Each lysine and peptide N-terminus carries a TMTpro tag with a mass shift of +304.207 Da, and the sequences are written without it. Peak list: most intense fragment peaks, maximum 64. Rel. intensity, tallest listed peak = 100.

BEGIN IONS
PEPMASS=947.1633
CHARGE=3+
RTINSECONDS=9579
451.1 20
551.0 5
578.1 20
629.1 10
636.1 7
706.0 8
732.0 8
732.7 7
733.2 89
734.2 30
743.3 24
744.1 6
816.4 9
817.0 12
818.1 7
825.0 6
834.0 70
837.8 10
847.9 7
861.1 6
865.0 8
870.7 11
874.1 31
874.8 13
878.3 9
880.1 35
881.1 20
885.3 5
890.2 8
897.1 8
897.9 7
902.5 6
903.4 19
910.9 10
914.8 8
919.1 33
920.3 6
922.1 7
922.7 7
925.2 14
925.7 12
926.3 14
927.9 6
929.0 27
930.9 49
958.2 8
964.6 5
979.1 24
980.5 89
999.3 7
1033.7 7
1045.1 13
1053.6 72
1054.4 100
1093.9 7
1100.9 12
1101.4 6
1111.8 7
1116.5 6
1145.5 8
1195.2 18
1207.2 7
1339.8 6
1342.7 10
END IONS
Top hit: AGHITSDDGVLDFDIVM[+15.9949]PNAK (prob. 99%)
Formula: C112[13C]14H201N27[15N]4O40S
Calculated mass: 2838.4719 Da
Share of listed intensity explained: 50%
Precursor neutral mass: 2838.468 Da
Peak assignments: 451.1 is y1; 551.0 is b8(2+); 629.1 is b10(2+); 636.1 is y3; 733.2 is y4; 734.2 is y4+i; 743.3 is b12(2+); 817.0 is b13(2+); 874.1 is b14(2+); 880.1 is y5; 881.1 is y5+i; 930.9 is b15(2+); 958.2 is a7; 979.1 is y6; 980.5 is b16(2+); 1054.4 is b17(2+); 1101.4 is b8; 1195.2 is b20(2+) or y19-18(2+)

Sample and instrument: The analysed material came from Bacillus phage SPO1. Experimental condition: material: phage-infected cell lysate; extract: soluble protein after heat treatment (PISA); multiplexed conditions: buffer control, 3′3′-cGAMP 200 µM, 3′3′-cGG 200 µM; heat gradient 48–58 °C. The protease here was trypsin. The spectra come from Orbitrap Eclipse, and fragmentation was by CID. The fragment scans are low resolution (about ±0.5 m/z).